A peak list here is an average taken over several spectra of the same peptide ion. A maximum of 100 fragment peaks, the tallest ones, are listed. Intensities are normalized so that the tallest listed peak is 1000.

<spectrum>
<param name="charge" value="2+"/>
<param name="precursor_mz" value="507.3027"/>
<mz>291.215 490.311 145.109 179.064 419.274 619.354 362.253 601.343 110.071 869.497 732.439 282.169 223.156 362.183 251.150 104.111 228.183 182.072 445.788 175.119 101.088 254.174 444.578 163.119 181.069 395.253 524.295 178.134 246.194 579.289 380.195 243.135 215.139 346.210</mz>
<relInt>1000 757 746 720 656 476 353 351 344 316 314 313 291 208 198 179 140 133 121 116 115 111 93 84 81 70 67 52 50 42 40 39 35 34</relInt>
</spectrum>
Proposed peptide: (+144.10)-HIEAGAK(+144.10)
Confidence: 0.70
Competing matches: (+144.10)-HLQ(+0.98)AGAK(+144.10) 0.20
Interpreted peaks for the first candidate: 291.22 [y1 +K(+144.10)] | 362.25 [y2 +A] | 419.27 [y3 +G] | 490.31 [y4 +A] | 619.35 [y5 +E] | 732.44 [y6 +I] | 282.17 [b1 +(+144.10)-H] | 395.25 [b2 +I] | 524.30 [b3 +E] | 601.34 [y5-H2O] | 254.17 [a1] | 215.14 [internal IE-CO] | 243.14 [internal IE] | 110.07 [immonium H] | 145.11 [cleaved tag]

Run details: Sample from Arabidopsis thaliana. Fragmentation was done with HCD.